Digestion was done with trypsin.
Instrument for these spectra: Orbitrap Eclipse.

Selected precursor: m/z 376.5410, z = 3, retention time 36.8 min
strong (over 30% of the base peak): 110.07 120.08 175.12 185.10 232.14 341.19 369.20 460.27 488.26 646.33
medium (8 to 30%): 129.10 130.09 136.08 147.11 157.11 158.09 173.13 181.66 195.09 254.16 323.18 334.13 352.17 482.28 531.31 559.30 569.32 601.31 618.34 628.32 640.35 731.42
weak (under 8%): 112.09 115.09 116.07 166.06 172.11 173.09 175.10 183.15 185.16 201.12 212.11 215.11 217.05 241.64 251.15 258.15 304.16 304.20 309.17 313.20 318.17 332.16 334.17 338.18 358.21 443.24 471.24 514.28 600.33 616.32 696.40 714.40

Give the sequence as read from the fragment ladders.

Precursor neutral mass is 1126.601 Da (m/z 376.5410, charge state 3+).

Stepping through the y ions from the C-terminus, beginning from water plus a proton (19.018):
y1 175.12: +156.10 = R
y2 232.14: +57.02 = G
y3 369.20: +137.06 = H
y4 482.28: +113.08 = L/I
y5 569.32: +87.04 = S
y6 640.35: +71.03 = A
How far from the last y ion to MH+? 487.26 = a gap that this step does not resolve

The b-ion series, read from the N-terminus, with a start of 1.007 (one proton):
b2 254.16: +253.15 = perhaps P + R (order unknown)
b3 341.19: +87.03 = S
b4 488.26: +147.07 = F
b5 559.30: +71.04 = A
b6 646.33: +87.03 = S

That gives [253.15 Da]SFASLHGR; these steps do not settle the rest. Read L as L or I.

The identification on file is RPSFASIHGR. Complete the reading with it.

RP weighs 253.154, for the gap of 253.15.
Total: 1126.600 Da calculated, 1126.601 Da from the precursor.

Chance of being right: 0.99
Marked peaks:
369.20 → y(3)
110.07 → H immonium
232.14 → y(2)
185.10 → y(3)++
175.12 → y(1)
120.08 → F immonium
488.26 → b(4)
646.33 → b(6)
460.27 → a(4)
341.19 → b(3)
569.32 → y(5)
559.30 → b(5)
618.34 → a(6)
531.31 → a(5)
482.28 → y(4)
352.17 → y(3)-NH3
628.32 → b(6)-H2O
158.09 → y(1)-NH3
195.09 → int(HG)
254.16 → b(2)
640.35 → y(6)
157.11 → y(1)-H2O
323.18 → b(3)-H2O
173.13 → int(SI-CO)
338.18 → int(SIH)
201.12 → int(SI)
251.15 → int(IH)
112.09 → R-NH3 immonium
471.24 → b(4)-NH3
215.11 → y(2)-NH3
241.64 → y(4)++
313.20 → a(3)
332.16 → int(PSF)